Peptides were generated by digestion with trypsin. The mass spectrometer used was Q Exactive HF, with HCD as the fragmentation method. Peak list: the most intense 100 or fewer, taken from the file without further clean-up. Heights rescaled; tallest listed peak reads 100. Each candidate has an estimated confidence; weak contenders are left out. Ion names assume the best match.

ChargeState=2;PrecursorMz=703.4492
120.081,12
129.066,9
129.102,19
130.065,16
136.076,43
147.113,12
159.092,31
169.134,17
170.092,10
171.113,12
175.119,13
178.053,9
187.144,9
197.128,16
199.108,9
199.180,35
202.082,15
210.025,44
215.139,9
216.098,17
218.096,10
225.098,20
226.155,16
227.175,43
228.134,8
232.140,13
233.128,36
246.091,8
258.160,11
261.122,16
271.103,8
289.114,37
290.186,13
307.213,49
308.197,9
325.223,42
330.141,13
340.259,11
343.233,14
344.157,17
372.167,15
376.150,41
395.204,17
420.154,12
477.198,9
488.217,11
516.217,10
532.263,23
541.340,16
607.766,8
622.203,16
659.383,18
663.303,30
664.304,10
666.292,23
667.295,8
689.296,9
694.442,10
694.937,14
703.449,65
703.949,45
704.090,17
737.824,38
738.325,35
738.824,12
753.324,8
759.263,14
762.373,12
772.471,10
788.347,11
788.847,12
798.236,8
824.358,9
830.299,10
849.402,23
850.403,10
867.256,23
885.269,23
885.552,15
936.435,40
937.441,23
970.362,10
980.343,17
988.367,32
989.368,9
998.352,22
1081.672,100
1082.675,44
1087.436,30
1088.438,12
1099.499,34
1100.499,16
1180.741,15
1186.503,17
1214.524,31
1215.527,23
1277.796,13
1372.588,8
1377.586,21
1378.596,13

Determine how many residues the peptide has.
It has 13 residues.

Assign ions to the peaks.
175.119 y1 +R, 659.383 y6, 772.471 y7 +L, 885.552 y8 +L, 1081.672 y10 +PV, 541.340 y10²⁺, 1180.741 y11 +V, 1277.796 y12 +P, 226.155 b2 +KP, 325.223 b3 +V, 307.213 b3-H2O, 308.197 b3-NH3, 694.442 precursor-H2O²⁺, 694.937 precursor-NH3²⁺, 703.449 precursor²⁺, 703.949 precursor²⁺+i, 1082.675 y10+i

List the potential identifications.
KPVPVLLGSLLNR
Estimated probability: 99%

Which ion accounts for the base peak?
m/z 1081.672 = y10; the last 10 residues (PVLLGSLLNR), charge 1+.

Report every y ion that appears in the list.
y1, y6, y7, y8, y10, y11 and y12.

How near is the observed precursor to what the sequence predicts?
Computed m/z 703.4481, giving +1.5 ppm error.

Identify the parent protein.
NACHT, LRR and PYD domains-containing protein 2 (NLRP2, Q9NX02), residues 312 to 324.